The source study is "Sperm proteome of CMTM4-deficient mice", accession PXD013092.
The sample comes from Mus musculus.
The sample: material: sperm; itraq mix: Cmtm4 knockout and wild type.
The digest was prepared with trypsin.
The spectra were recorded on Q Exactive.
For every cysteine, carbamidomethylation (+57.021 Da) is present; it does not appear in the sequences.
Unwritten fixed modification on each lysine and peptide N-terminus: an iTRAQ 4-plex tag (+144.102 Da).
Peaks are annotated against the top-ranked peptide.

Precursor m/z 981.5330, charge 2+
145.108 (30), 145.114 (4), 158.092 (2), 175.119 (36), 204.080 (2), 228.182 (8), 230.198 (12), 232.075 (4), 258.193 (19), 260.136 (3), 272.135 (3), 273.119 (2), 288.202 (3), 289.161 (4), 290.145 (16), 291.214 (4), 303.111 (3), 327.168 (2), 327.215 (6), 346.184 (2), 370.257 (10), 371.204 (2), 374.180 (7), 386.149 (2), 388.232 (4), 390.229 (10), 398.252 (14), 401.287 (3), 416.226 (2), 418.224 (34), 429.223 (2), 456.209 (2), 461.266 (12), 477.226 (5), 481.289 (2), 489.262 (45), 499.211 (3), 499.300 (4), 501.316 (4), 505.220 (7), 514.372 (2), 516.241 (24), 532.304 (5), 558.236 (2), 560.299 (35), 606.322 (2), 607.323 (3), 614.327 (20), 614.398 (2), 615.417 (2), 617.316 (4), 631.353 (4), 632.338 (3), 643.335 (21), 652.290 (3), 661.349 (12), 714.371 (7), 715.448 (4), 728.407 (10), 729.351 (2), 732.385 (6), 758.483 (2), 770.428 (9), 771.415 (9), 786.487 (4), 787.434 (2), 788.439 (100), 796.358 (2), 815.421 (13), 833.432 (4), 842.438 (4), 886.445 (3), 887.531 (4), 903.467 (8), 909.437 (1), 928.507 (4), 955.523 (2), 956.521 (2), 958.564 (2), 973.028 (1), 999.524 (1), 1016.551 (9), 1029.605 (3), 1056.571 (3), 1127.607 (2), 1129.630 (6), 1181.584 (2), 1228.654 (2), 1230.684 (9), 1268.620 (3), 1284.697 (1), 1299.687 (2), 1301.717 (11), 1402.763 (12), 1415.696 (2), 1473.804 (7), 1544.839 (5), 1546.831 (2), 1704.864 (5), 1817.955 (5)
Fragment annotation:
  175.119 y1 +R
  290.145 y2 +D
  516.241 y4 +PE
  788.439 y5 +K
  903.467 y6 +D
  1016.551 y7 +L
  1129.630 y8 +I
  1230.684 y9 +T
  1301.717 y10 +A
  1402.763 y11 +T
  1473.804 y12 +A
  1544.839 y13 +A
  1704.864 y14 +C
  258.193 b1 +L
  418.224 b2 +C
  489.262 b3 +A
  560.299 b4 +A
  661.349 b5 +T
  732.385 b6 +A
  833.432 b7 +T
  158.092 y1-NH3
  272.135 y2-H2O
  273.119 y2-NH3
  499.211 y4-NH3
  770.428 y5-H2O
  771.415 y5-NH3
  886.445 y6-NH3
  999.524 y7-NH3
  1284.697 y10-NH3
  728.407 y12-H2O++
  643.335 b5-H2O
  714.371 b6-H2O
  815.421 b7-H2O
  928.507 b8-H2O
  230.198 a1
  390.229 a2
  461.266 a3
  532.304 a4
  973.028 precursor-NH3++
  204.080 internal CA-CO
  232.075 internal CA
  303.111 internal CAA
  370.257 internal KP
  388.232 internal DK
  481.289 internal KPE-H2O
  499.300 internal KPE
  501.316 internal LDK
  614.327 internal DKPE
  614.398 internal ILDK
  145.108 intact tag
Candidate: LCAATATILDKPEDR
Confidence: 99%
Alternatives: none
Modifications: only the fixed ones; Elemental formula: C78[13C]6H144N22[15N]2O27S; Calculated mass: 1961.0495 Da; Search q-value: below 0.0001; Protein match: D-dopachrome decarboxylase (Ddt, O35215); Protein positions: 23-37; Protein's organism: Mus musculus; Order taken from the database: P12-E13